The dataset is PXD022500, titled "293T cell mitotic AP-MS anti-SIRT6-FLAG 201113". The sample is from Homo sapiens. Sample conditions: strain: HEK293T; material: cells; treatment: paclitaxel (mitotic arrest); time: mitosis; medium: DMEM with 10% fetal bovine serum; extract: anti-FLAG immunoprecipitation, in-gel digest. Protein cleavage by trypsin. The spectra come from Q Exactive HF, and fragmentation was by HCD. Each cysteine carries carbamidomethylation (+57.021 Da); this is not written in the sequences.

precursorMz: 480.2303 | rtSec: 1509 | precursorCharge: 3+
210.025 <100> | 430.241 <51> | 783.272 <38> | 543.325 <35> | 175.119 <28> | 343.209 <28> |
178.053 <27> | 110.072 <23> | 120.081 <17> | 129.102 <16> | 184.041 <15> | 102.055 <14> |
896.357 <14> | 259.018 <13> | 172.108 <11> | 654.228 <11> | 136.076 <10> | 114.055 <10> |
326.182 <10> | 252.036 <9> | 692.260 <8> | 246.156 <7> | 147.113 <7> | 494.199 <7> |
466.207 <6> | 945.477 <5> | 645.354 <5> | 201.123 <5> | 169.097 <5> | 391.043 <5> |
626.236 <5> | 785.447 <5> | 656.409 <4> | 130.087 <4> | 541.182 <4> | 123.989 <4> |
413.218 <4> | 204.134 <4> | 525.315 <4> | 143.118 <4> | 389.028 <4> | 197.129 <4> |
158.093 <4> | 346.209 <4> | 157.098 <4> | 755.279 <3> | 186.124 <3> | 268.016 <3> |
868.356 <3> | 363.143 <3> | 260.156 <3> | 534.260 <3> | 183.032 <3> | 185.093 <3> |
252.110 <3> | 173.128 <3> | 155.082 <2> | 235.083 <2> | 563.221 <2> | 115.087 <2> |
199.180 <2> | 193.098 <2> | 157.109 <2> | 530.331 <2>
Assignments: y1 at 175.119 | y2 at 246.156 | y3 at 343.209 | y3++ at 172.108 | y4 at 430.241 | y5 at 543.325 | y6 at 656.409 | y7 at 785.447 | y8 at 945.477 | b1 at 114.055 | b4 at 494.199 | b5 at 654.228 | b6 at 783.272 | b7 at 896.357 | y1-H2O at 157.109 | y1-NH3 at 158.093 | y3-NH3 at 326.182 | y4-NH3 at 413.218 | y5-H2O at 525.315 | a4 at 466.207 | a5 at 626.236 | a6 at 755.279 | a7 at 868.356 | int SP-CO at 157.098 | int PA at 169.097 | int LS-CO at 173.128 | int SP at 185.093 | int LS at 201.123 | int NH at 252.110 | int ENHC at 541.182 | imm E at 102.055 | imm H at 110.072
ID: [+42.0106]-AENHCELLSPAR - firm, 99%
Modifications: acetylation on the N-terminus | Mass error: +1.4 ppm | Species: Homo sapiens | Precursor neutral mass: 1437.669 Da | Stretches of unproven order: E2-H4